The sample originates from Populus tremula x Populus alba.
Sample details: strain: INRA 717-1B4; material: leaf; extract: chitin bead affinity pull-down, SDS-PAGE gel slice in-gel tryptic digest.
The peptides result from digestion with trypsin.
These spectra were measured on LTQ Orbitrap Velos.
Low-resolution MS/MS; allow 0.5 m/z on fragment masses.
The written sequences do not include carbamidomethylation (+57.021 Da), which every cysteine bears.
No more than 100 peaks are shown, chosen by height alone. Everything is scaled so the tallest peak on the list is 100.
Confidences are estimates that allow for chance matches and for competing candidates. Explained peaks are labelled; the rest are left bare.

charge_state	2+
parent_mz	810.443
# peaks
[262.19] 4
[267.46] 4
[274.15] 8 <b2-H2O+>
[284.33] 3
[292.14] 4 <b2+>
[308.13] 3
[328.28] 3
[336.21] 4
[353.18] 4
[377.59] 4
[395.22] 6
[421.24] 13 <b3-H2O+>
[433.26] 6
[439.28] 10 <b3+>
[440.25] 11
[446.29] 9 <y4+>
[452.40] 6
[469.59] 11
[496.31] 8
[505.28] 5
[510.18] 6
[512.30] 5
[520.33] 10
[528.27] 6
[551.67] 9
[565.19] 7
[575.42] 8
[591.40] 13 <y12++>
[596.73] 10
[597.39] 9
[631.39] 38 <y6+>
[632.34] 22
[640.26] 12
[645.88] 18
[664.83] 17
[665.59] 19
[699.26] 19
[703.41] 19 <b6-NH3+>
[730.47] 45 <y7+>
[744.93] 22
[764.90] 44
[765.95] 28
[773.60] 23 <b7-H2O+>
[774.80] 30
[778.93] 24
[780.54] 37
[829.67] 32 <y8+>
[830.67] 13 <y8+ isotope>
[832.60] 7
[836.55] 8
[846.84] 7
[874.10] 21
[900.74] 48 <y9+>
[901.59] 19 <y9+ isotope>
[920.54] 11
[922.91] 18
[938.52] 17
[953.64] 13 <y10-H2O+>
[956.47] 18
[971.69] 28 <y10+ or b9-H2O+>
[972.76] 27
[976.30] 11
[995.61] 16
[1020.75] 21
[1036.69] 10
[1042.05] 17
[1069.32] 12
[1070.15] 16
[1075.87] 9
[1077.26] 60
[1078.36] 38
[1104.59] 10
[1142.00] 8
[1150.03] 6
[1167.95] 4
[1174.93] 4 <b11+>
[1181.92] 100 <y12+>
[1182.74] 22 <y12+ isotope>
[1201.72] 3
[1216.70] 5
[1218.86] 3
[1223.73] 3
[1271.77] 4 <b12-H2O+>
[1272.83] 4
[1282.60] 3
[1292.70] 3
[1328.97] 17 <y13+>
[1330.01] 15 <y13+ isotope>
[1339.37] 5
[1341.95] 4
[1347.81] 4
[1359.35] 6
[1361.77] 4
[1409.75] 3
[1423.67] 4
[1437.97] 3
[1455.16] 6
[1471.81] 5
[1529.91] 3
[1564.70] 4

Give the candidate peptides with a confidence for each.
{"QYFPLAAVVGQDAIK": "99%"}

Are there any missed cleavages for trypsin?
No missed sites.

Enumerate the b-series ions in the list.
b2, b3 and b11.